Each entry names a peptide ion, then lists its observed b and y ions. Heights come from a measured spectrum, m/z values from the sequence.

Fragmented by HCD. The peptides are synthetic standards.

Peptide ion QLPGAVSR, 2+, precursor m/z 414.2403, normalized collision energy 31
175.12 4 y1
242.15 5 b2
262.15 2 y2
293.67 31 y6++
361.22 3 y3
432.26 6 y4
489.28 28 y5
586.33 100 y6

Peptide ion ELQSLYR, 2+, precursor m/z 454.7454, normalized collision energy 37
175.12 52 y1
243.13 4 b2
338.18 52 y2
451.27 23 y3
538.30 100 y4
666.36 59 y5
779.44 3 y6

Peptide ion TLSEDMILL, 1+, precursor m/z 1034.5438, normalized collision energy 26
215.14 9 b2
245.19 4 y2
302.17 4 b3
431.21 4 b4
489.31 4 y4
546.24 25 b5
677.28 100 b6
790.37 99 b7
903.45 36 b8

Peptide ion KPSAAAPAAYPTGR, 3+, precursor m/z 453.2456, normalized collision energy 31
175.12 4 y1
215.62 23 y4++
226.15 1 b2
232.14 3 y2
297.16 4 y5++
312.18 7 b7++
333.19 12 y3
347.70 3 b8++
383.22 2 b9++
384.22 1 b4
416.72 2 y8++
430.24 100 y4
455.26 4 b5
526.30 38 b6
593.30 20 y5
623.35 2 b7
664.34 16 y6
694.39 26 b8
735.38 7 y7
765.43 38 b9
832.43 2 y8
928.49 3 b10

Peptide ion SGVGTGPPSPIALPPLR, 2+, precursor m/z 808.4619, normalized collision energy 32
175.12 5 y1
244.13 4 b3
301.15 4 b4
385.26 6 y3
402.20 2 b5
438.79 5 y8++
459.22 2 b6
482.31 98 y4
530.83 3 y10++
579.36 100 y11++
595.39 11 y5
607.87 6 y12++
666.43 13 y6
686.90 1 y14++
740.36 2 b9
779.51 3 y7
876.57 43 y8
950.49 1 b11
963.60 10 y9
1021.53 2 b12
1060.65 42 y10
1134.62 4 b13
1157.70 57 y11
1214.73 46 y12
1315.77 7 y13
1372.79 9 y14

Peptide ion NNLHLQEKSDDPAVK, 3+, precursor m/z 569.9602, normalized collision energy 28
147.11 20 y1
229.09 27 b2
246.18 10 y2
317.22 2 y3
342.18 10 b3
366.18 2 y7++
414.27 100 y4
430.23 4 y8++
479.24 9 b4
489.26 2 b8++
494.75 2 y9++
529.30 6 y5
532.78 2 b9++
558.78 5 y10++
590.29 6 b10++
592.32 6 b5
615.32 15 y11++
644.33 5 y6
647.80 76 b11++
683.85 44 y12++
696.33 1 b12++
720.38 5 b6
731.36 23 y7
731.85 19 b13++
740.39 27 y13++
781.38 11 b14++
797.42 8 y14++
849.42 10 b7
859.45 2 y8
977.52 1 b8
988.49 3 y9
1116.55 2 y10

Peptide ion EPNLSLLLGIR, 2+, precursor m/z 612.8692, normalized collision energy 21
175.12 18 y1
227.10 2 b2
288.20 6 y2
341.15 1 b3
345.22 60 y3
454.23 5 b4
458.31 40 y4
499.82 9 y9++
541.26 2 b5
548.35 7 y10++
571.39 44 y5
684.48 41 y6
767.43 1 b7
771.51 100 y7
880.51 2 b8
884.59 7 y8
998.64 5 y9

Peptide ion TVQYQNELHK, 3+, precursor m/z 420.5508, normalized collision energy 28
147.11 50 y1
201.12 96 b2
284.17 73 y2
320.67 8 y5++
329.18 27 b3
384.70 15 y6++
397.26 46 y3
466.24 69 y7++
492.25 8 b4
526.30 35 y4
530.26 58 y8++
579.80 23 y9++
640.34 100 y5
734.35 19 b6
768.40 54 y6
931.46 50 y7

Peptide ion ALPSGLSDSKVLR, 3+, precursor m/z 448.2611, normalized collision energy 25
175.12 1 y1
185.13 11 b2
288.20 1 y2
301.70 23 y5++
387.27 5 y3
402.73 1 y7++
487.79 12 y9++
531.30 28 y10++
579.83 100 y11++
602.40 2 y5
717.43 2 y6
804.46 6 y7
974.56 2 y9
1061.59 2 y10

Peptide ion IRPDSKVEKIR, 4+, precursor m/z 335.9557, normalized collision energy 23
175.12 4 y1
208.65 2 y3++
270.19 5 b2
287.18 100 y7+++
288.20 8 y2
322.71 9 y5++
351.87 2 b9+++
357.88 19 y9+++
386.76 3 y6++
409.91 28 y10+++
416.30 3 y3
430.27 4 y7++
482.27 22 b4
487.79 3 y8++
527.31 1 b9++
536.31 3 y9++
545.34 2 y4
644.41 1 y5

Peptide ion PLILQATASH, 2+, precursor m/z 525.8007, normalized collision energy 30
156.08 24 y1
211.14 100 b2
243.11 13 y2
314.15 9 y3
324.23 44 b3
415.19 13 y4
437.31 7 b4
486.23 21 y5
614.29 19 y6
727.37 50 y7
840.46 56 y8
953.54 15 y9

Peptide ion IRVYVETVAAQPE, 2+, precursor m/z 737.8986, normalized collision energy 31
148.06 5 y1
245.11 100 y2
373.17 2 y3
431.25 4 b7++
480.78 3 b8++
516.30 5 b9++
631.39 2 b5
760.44 4 b6
861.48 11 b7
960.55 10 b8
1031.59 13 b9
1102.63 15 b10
1230.68 57 b11

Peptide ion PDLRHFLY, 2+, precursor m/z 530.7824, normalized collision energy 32
182.08 20 y1
213.09 16 b2
295.17 26 y2
310.17 21 b5++
383.70 100 b6++
424.74 13 y6++
440.25 45 b7++
482.27 15 b4
579.29 3 y4
619.33 63 b5
735.39 8 y5
766.40 50 b6
848.48 24 y6
879.48 7 b7
963.50 35 y7